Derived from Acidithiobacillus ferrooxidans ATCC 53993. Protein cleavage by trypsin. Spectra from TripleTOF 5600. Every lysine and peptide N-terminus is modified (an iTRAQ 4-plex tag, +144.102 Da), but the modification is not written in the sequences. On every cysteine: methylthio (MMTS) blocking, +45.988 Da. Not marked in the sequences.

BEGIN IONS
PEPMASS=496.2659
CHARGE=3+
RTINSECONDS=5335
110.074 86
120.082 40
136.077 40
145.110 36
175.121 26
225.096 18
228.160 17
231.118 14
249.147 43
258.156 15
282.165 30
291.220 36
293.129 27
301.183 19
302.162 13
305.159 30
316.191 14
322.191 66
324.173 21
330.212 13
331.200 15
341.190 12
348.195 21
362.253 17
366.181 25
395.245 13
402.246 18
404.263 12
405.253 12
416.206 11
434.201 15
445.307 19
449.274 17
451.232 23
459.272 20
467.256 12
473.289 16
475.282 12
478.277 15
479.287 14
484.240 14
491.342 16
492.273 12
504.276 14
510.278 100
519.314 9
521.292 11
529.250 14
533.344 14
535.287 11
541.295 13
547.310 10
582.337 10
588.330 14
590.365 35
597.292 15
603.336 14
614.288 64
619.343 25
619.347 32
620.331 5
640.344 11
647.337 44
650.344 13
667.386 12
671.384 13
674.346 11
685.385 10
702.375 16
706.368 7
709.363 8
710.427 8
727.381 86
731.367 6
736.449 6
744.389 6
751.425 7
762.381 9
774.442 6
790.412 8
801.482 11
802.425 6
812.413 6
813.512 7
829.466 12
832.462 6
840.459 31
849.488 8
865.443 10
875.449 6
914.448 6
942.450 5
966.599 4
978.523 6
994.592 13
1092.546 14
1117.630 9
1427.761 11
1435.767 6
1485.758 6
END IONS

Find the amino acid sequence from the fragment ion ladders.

Precursor at m/z 496.2659 and 3+, hence neutral mass 1485.776 Da.

We read the y series from the C-terminus, starting from water plus a proton (19.018):
y1 175.121: +156.103 = R
y2 322.191: +147.070 = F
y3 451.232: +129.041 = E
y4 614.288: +163.056 = Y
y5 727.381: +113.093 = L/I
y6 840.459: +113.078 = L/I
y8 1092.546: +252.087 = perhaps D + H (order unknown)
From the end of the y ladder to the whole peptide (MH+): 394.24 = perhaps H + L/I, after taking off the terminal +144.10 (order unknown)

b-ion series, N-terminus onward, starting at 1.007 (a proton):
b1 282.165: +281.158 = H with the terminal +144.10
b2 395.245: +113.080 = L/I
b3 510.278: +115.033 = D
b4 647.337: +137.059 = H

The matched peptide is HLDHLLYEFR, calculated mass 1485.785 Da. The ladders do not distinguish L from I.

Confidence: 0.99
Assignments:
b3: 510.28
y5: 727.38
imm(H): 110.07
y2: 322.19
y4: 614.29
b4: 647.34
imm(F): 120.08
imm(Y): 136.08
cleaved tag: 145.11
y6: 840.46
y2-NH3: 305.16
b1: 282.17
y1: 175.12
a4: 619.34
y3: 451.23
b4++: 324.17
y3-NH3: 434.20
y8: 1092.55
b2: 395.25
b3-H2O: 492.27
y5-H2O: 709.36